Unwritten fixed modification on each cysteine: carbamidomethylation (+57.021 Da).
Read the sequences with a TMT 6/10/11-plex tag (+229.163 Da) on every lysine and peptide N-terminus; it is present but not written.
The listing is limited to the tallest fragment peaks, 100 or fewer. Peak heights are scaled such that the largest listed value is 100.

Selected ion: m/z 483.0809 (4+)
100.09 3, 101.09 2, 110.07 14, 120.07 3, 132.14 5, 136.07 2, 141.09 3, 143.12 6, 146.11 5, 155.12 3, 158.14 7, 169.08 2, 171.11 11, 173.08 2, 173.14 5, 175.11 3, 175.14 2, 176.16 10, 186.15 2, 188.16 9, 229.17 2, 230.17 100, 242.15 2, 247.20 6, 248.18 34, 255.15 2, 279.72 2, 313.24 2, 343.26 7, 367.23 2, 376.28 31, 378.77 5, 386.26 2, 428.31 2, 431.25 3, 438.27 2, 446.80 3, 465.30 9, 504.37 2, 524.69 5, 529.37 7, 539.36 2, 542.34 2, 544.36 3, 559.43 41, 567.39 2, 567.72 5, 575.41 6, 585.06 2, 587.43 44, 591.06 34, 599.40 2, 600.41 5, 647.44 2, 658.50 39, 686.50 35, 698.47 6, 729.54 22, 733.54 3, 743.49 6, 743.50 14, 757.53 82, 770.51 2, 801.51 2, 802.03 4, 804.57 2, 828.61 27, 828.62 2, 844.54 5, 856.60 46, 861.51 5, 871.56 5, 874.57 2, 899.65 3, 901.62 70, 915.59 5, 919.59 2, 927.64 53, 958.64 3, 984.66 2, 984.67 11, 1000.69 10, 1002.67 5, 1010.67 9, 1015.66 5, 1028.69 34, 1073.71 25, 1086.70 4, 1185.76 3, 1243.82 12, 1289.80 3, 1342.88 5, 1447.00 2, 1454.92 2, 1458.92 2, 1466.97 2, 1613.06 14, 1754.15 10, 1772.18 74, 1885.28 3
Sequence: KVAVATPAKK
Match probability: 99%
Modifications: only the fixed ones; Monoisotopic mass: 1928.2958 Da; Error: -0.7 ppm; Cleavages seen: 9 of 9; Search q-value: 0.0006; From protein: Nucleolin (NCL, P19338); Location: 71-80; Species: Homo sapiens; Observed mass: 1928.294 Da; Order not shown by the fragments: none
Annotation:
| m/z | ion |
|---|---|
| 230.17 | cleaved tag |
| 757.53 | b(3) |
| 901.62 | y(4) |
| 927.64 | b(5) |
| 856.60 | b(4) |
| 587.43 | b(1) |
| 559.43 | a(1) |
| 658.50 | a(2) |
| 686.50 | b(2) |
| 1028.69 | b(6) |
| 376.28 | y(1) |
| 828.61 | a(4) |
| 1073.71 | y(6) |
| 729.54 | a(3) |
| 1243.82 | y(8) |
| 171.11 | int. VA |
| 1000.69 | a(6) |
| 1010.67 | b(6)-H2O |
| 143.12 | int. VA-CO |
| 1002.67 | y(5) |
| 1342.88 | y(9) |
| 733.54 | y(2) |
| 899.65 | a(5) |
| 804.57 | y(3) |
| 984.66 | y(5)-H2O |
| 242.15 | int. AVA |

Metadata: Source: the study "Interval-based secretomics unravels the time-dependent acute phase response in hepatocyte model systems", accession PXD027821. Sample from Homo sapiens. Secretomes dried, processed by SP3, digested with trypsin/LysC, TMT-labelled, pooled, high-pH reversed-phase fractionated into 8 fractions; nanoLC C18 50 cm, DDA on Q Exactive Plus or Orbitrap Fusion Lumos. The protease here was trypsin.